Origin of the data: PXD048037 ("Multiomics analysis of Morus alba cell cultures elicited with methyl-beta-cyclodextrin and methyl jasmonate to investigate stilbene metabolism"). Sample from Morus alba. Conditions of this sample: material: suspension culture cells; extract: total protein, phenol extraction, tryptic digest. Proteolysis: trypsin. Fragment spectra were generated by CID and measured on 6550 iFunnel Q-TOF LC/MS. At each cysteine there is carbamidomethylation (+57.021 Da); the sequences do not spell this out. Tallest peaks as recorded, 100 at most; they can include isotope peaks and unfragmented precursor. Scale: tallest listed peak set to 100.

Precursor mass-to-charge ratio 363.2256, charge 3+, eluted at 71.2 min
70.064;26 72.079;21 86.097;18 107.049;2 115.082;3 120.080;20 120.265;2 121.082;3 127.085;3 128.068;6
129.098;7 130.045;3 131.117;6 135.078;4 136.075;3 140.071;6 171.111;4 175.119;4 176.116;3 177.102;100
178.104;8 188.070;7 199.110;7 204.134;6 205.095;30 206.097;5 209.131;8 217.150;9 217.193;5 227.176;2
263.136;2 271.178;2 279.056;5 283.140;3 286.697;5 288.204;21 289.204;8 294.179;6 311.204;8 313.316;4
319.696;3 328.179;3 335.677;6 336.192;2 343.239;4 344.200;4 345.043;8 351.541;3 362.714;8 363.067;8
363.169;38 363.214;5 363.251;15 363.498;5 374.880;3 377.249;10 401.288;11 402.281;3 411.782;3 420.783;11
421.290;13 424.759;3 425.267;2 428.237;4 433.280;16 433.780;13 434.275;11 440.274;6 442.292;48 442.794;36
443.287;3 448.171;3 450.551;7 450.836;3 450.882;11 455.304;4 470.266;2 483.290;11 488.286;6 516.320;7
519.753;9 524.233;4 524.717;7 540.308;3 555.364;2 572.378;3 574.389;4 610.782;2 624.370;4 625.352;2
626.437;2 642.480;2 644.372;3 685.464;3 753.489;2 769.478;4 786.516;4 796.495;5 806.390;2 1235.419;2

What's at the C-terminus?
R = arginine.

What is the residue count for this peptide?
A total of 9 residues.

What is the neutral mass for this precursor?
With 1.00728 as the proton mass, (m/z − 1.00728) × 3 = 1086.655 Da.

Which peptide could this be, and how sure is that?
1. GFPTIK[Carbamyl]ILR - 90%

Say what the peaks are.
- 175.119: y1
- 288.204: y2
- 401.288: y3
- 572.378: y4
- 286.697: y4(2+)
- 685.464: y5
- 343.239: y5(2+)
- 786.516: y6
- 442.292: y7(2+)
- 205.095: b2
- 344.200: b6(2+)
- 271.178: y2-NH3
- 555.364: y4-NH3
- 769.478: y6-NH3
- 433.280: y7-H2O(2+)
- 335.677: b6-NH3(2+)
- 177.102: a2
- 227.176: int(IL)
- 483.290: int(PTIK[Carbamyl])
- 70.064: Imm-P
- 86.097: Imm-L/I
- 120.080: Imm-F
- 121.082: Imm-F+i
- 178.104: a2+i
- 206.097: b2+i
- 289.204: y2+i
- 433.780: y7-H2O(2+)+i
- 442.794: y7(2+)+i